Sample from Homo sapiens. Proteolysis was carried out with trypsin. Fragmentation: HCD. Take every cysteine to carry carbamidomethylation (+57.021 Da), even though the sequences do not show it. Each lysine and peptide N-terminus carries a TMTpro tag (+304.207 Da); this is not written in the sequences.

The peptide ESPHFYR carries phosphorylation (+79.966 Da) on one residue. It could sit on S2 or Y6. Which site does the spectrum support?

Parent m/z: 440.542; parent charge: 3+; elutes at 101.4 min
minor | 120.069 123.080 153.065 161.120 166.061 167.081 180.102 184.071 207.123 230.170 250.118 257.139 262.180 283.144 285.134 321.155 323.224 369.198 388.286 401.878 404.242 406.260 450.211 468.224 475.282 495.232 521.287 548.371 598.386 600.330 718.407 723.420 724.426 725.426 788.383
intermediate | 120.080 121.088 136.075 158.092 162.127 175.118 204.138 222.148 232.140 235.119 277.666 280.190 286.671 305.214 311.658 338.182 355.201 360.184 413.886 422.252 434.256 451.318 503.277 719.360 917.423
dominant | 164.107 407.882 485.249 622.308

A fit to y4²⁺ at 311.658, y3 at 485.249 and y4 at 622.308 is obtained with S2 and not with Y6. Answer: S2 (ES[Phospho]PHFYR).

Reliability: 99%
Peak labels: 485.249 y3, 407.882 precursor-H3PO4³⁺, 622.308 y4, 175.118 y1, 503.277 b2-H3PO4, 305.214 cleaved tag, 136.075 Imm-Y, 120.080 Imm-F, 311.658 y4²⁺, 338.182 y2, 719.360 y5, 434.256 b1, 158.092 y1-NH3, 235.119 int PH, 360.184 y5²⁺, 600.330 b3-H3PO4, 285.134 int HF, 369.198 b4-H3PO4²⁺, 321.155 y2-NH3, 788.383 y6-H3PO4, 406.260 a1, 257.139 int HF-CO, 468.224 y3-NH3, 207.123 int PH-CO